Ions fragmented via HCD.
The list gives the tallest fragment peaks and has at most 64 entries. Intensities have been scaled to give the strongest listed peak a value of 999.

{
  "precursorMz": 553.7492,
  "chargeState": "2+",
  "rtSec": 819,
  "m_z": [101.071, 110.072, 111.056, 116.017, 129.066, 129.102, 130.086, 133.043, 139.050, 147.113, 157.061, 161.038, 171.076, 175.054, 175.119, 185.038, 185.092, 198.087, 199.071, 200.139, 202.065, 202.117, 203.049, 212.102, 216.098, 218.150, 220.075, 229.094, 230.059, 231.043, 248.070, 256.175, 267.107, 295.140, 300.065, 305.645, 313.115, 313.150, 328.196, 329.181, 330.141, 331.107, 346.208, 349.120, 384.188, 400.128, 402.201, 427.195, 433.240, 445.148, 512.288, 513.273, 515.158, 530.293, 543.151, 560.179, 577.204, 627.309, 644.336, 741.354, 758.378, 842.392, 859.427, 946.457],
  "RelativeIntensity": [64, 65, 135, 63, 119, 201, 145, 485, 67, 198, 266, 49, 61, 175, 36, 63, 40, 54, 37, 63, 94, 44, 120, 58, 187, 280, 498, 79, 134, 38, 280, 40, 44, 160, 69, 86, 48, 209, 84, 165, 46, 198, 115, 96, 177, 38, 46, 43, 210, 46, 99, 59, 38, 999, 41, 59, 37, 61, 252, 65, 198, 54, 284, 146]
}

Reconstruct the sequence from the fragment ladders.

The precursor ion at m/z 553.7492 carries charge 2+, so its neutral mass is 1105.484 Da.

The y series is read from the C-terminus and starts from water plus a proton (19.018):
y1 147.113: +128.095 = K
y2 218.150: +71.037 = A
y3 346.208: +128.058 = Q
y4 433.240: +87.032 = S
y5 530.293: +97.053 = P
y6 644.336: +114.043 = N
y7 758.378: +114.042 = N
y8 859.427: +101.049 = T
y9 946.457: +87.030 = S
Mass difference, last y ion to MH+: 160.03 = C(+57.02)

b series read N-terminus first; origin at a proton (1.007):
b2 248.070: +247.063 = a gap consistent with C(+57.02) + S
b3 349.120: +101.050 = T
b5 577.204: +228.084 = a gap consistent with M + P, or N + N

C(+57.02)STNNPSQAK, calculated mass 1105.482 Da, is the peptide that was matched.

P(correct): 99%
Marked peaks: imm(Q) (101.07) | y1-H2O (129.10) | y1-NH3 (130.09) | a1 (133.04) | y1 (147.11) | int. PS (185.09) | int. TN-H2O (198.09) | y2-H2O (200.14) | int. NP (212.10) | int. TN (216.10) | y2 (218.15) | a2 (220.08) | int. NN (229.09) | b2-H2O (230.06) | b2 (248.07) | int. PSQ-H2O (295.14) | int. PSQ (313.15) | y3-H2O (328.20) | y3-NH3 (329.18) | int. TNN (330.14) | b3-H2O (331.11) | y3 (346.21) | b3 (349.12) | int. PSQA (384.19) | int. TNNP (427.20) | y4 (433.24) | b4-H2O (445.15) | y5-H2O (512.29) | y5 (530.29) | b5-NH3 (560.18) | b5 (577.20) | y6-NH3 (627.31) | y6 (644.34) | y7-NH3 (741.35) | y7 (758.38) | y8-NH3 (842.39) | y8 (859.43) | y9 (946.46)